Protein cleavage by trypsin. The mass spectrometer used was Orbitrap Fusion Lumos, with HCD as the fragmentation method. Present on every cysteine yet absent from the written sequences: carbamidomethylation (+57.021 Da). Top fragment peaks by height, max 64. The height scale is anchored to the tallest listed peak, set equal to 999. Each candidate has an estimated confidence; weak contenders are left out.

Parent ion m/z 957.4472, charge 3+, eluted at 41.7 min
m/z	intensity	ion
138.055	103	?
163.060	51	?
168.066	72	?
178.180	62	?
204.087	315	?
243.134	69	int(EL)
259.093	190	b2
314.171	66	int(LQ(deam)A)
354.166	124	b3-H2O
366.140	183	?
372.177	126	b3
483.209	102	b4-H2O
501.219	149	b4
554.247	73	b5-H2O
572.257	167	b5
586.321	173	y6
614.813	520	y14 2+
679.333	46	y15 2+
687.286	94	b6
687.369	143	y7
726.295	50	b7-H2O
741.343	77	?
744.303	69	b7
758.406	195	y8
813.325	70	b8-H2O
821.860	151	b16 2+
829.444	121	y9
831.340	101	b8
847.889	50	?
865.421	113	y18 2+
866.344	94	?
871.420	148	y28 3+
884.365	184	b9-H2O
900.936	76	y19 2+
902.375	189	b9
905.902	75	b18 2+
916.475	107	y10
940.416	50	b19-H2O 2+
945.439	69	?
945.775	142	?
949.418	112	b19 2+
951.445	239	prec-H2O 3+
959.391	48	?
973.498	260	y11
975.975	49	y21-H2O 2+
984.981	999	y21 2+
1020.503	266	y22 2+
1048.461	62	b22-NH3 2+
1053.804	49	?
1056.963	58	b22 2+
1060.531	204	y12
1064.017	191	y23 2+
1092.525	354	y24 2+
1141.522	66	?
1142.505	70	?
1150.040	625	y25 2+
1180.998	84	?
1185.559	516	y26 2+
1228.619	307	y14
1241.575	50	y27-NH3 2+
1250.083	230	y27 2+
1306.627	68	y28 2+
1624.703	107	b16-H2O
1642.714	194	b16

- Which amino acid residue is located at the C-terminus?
  Lysine (K)

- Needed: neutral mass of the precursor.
  2869.320 Da, i.e. (m/z − 1.00728) × 3.

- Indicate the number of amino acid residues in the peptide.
  The peptide is 30 residues long.

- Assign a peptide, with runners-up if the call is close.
  EELQ(deam)AN(deam)GSAPAADKEEPASGSAATPAAAEK, probability 99%